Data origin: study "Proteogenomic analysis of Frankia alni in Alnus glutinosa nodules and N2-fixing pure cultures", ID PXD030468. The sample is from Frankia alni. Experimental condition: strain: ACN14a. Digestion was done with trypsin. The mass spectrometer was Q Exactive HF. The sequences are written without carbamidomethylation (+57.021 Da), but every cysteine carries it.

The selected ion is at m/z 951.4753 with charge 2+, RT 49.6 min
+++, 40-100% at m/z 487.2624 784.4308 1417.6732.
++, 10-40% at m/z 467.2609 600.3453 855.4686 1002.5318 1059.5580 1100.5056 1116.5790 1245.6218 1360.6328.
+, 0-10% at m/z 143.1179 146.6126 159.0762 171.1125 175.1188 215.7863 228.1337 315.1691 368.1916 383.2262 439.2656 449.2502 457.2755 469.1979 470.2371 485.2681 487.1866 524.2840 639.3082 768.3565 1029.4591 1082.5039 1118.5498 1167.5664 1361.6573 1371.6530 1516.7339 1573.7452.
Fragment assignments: 143.12: a2 | 159.08: internal GT | 171.11: b2 | 175.12: y1 | 228.13: b3 | 368.19: b5-H2O | 457.28: a6 | 467.26: b6-H2O | 470.24: y4-NH3 | 485.27: b6 | 487.26: y4 | 524.28: b7-H2O | 600.35: y5 | 639.31: b8-H2O | 768.36: b9-H2O | 784.43: y7 | 855.47: y8 | 1002.53: y9 | 1029.46: b12-H2O | 1059.56: y10 | 1100.51: b13-H2O | 1116.58: y11 | 1245.62: y12 | 1417.67: y14 | 1516.73: y15 | 1573.75: y16
Potential peptides: {"GLGTGVGDEGGFAPSLPTNR": 0.99}
Mods: none | Mass error: +4.3 ppm | Matched intensity: 90% | Bond coverage: 14 of 19 | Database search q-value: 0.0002 | Protein match: Enolase (eno, Q0RCG8) | Order not fixed by the main ion series: G1-L2, G7-D8, P14-S15, P17-N19